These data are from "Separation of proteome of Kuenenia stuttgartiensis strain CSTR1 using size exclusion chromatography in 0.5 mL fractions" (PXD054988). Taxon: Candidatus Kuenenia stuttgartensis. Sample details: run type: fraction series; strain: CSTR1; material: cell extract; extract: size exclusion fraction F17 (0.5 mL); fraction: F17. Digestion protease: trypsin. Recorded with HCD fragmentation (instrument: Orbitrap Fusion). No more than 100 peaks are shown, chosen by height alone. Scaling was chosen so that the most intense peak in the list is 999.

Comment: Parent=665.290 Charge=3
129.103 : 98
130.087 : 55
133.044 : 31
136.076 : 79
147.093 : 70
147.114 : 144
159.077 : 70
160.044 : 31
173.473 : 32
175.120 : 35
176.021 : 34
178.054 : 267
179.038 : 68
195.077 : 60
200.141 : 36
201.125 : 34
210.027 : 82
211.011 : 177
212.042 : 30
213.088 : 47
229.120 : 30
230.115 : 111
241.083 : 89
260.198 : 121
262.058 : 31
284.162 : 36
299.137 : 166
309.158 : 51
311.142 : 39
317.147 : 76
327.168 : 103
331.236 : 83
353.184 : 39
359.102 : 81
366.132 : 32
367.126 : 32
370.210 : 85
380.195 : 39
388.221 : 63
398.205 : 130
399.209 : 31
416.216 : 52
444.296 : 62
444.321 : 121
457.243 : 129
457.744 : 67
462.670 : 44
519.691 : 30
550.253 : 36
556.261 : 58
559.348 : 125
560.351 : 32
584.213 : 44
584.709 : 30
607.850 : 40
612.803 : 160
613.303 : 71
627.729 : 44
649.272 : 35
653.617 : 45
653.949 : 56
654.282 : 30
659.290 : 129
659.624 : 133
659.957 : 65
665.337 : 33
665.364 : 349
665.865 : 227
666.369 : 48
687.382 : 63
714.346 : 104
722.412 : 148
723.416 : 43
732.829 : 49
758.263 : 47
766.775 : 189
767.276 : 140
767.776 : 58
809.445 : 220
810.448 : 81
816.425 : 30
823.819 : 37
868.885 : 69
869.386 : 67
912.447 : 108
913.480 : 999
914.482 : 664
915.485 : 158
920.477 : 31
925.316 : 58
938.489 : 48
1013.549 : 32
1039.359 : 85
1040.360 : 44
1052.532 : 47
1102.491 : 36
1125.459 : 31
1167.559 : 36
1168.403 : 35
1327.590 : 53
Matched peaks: y1 at 147.114, y2 at 260.198, y3 at 331.236, y4 at 444.321, y5 at 559.348, y6 at 722.412, y7 at 809.445, y8 at 938.489, y9 at 1052.532, y10 at 1167.559, y11 at 1327.590, y12^2 at 732.829, y15^2 at 868.885, y1-H2O at 129.103, y1-NH3 at 130.087, y8-H2O at 920.477, b2-NH3 at 241.083, b6-H2O at 649.272, b8-NH3 at 925.316, b8-H2O^2 at 462.670, b9-NH3 at 1039.359, b9-H2O^2 at 519.691, b10-NH3 at 1168.403, b10-H2O^2 at 584.213, b11-H2O^2 at 627.729, b13-H2O^2 at 766.775, a2 at 230.115, prec-H2O^3 at 659.290, int. SYD at 366.132, immonium C(cam) at 133.044, immonium Y at 136.076, y5 M+1 at 560.351, b10-H2O^2 M+1 at 584.709, prec-H2O^3 M+1 at 659.624, prec-H2O^3 M+2 at 659.957, y6 M+1 at 723.416, b13-H2O^2 M+1 at 767.276, b13-H2O^2 M+2 at 767.776, y7 M+1 at 810.448, y15^2 M+1 at 869.386, b9-NH3 M+1 at 1040.360
Peptide: QEGNTHC[Carbamidomethyl]DNESYDLALK, 99%
Bond coverage: 13 of 16 | Precursor neutral mass: 1992.848 Da | Termini: one end was not made by the enzyme | Order taken from the database: Q1-E2, G3-T5